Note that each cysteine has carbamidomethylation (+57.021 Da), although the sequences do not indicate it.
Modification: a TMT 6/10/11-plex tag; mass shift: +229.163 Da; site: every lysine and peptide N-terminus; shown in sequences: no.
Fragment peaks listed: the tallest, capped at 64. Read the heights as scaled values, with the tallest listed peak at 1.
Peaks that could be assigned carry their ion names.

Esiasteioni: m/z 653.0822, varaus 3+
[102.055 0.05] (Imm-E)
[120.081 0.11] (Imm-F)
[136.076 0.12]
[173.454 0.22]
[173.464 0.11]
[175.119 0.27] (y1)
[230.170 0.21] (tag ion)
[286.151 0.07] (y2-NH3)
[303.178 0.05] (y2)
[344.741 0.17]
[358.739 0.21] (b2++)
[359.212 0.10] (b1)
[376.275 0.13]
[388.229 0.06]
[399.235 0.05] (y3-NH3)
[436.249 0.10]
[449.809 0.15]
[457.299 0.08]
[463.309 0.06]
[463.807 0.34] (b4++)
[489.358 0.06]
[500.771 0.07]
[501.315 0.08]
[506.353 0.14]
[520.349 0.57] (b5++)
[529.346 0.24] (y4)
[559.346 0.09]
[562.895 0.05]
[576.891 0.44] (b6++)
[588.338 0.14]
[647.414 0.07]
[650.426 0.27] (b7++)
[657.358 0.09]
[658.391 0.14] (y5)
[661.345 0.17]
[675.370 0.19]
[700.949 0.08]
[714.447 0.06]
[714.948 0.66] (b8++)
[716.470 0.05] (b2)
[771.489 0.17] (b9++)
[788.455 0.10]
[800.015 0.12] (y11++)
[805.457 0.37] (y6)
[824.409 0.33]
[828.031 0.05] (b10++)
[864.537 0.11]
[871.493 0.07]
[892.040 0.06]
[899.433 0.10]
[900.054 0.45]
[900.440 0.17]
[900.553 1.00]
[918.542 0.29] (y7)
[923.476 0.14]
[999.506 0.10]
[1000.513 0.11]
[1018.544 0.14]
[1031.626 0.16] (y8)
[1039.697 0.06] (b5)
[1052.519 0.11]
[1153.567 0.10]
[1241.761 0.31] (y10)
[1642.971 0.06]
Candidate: EKPLLIFEILQR
Probability correct: 99%
Alternatives: none close
Bonds covered: 10 of 11; Protein's organism: Homo sapiens; Measured neutral mass: 1956.225 Da; Residues the ladder does not order: P3-L4

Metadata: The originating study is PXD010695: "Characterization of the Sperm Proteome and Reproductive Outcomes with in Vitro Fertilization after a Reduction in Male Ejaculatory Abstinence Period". The material is from Homo sapiens. Experimental condition: material: sperm from semen; clinical group: normal. Protease for the digest: trypsin. The fragmentation method was HCD, and the measurements were made on Orbitrap Fusion.